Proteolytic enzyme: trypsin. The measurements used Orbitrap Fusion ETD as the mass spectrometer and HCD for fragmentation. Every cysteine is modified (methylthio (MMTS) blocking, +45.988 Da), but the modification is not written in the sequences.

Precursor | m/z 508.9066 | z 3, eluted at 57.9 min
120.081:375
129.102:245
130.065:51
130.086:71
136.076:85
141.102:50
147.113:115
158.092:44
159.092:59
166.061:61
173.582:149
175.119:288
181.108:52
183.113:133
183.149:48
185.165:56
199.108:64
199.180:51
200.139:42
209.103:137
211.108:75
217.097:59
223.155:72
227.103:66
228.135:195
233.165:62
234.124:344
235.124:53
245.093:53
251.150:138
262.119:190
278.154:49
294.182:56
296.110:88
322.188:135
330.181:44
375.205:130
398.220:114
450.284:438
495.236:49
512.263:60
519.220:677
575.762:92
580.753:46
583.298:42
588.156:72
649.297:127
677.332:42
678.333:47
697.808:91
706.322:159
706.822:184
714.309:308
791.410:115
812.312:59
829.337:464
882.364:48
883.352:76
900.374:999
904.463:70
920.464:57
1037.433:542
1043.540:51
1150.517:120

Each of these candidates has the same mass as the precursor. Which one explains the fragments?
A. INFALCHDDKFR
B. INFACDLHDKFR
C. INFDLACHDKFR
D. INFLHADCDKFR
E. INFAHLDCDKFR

D
Series b and y, matched ions: 9 for A, 9 for B, 9 for C, 14 for D and 12 for E.

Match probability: 99%
Interpreted peaks: 120.081 -> F immonium | 158.092 -> y1-NH3 | 175.119 -> y1 | 181.108 -> internal HA-CO | 200.139 -> a2 | 209.103 -> internal HA | 211.108 -> b2-NH3 | 223.155 -> internal LH-CO | 228.135 -> b2 | 234.124 -> internal NF-CO | 251.150 -> internal LH | 262.119 -> internal NF | 322.188 -> y2 | 375.205 -> b3 | 398.220 -> internal FLH | 450.284 -> y3 | 512.263 -> internal NFLH | 519.220 -> y8 2+ | 575.762 -> y9 2+ | 649.297 -> y10 2+ | 697.808 -> y11-NH3 2+ | 706.322 -> y11 2+ | 706.822 -> y11 2+ isotope | 714.309 -> y5 | 812.312 -> y6-NH3 | 829.337 -> y6 | 882.364 -> y7-H2O | 883.352 -> y7-NH3 | 900.374 -> y7 | 1037.433 -> y8 | 1150.517 -> y9